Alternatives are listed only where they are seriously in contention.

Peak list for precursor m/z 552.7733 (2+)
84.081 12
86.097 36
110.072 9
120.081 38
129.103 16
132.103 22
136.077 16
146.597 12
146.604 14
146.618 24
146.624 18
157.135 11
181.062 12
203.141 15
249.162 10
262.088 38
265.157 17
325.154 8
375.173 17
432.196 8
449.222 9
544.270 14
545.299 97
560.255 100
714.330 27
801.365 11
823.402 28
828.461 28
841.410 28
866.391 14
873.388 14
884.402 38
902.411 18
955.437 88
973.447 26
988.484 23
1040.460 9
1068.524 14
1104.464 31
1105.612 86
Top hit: NM[+15.9949]LGQPGSTAL
Chance of being right: 0.99
Lower-ranked matches: nothing close
Elemental formula: C45H77N13O17S; Precursor neutral mass: 1103.532 Da; Order taken from the database: N1-M2, P6-G7
Ion assignments: 132.103 [y1+], 203.141 [y2+], 545.299 [y6+], 262.088 [b2+], 375.173 [b3+], 432.196 [b4+], 560.255 [b5+], 714.330 [b7+], 801.365 [b8+], 902.411 [b9+], 973.447 [b10+], 884.402 [b9-H2O+], 955.437 [b10-H2O+], 86.097 [immonium L/I]

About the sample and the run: Derived from Homo sapiens. Experimental condition: run type: fraction series; strain: SK-N-MC expressing HLA-A*02:01; material: cells; health: Ewing sarcoma; treatment: untreated; extract: HLA class I peptides (bb7.2 immunoprecipitation); fraction: 9. Protease: none. Spectrometer: Orbitrap Fusion.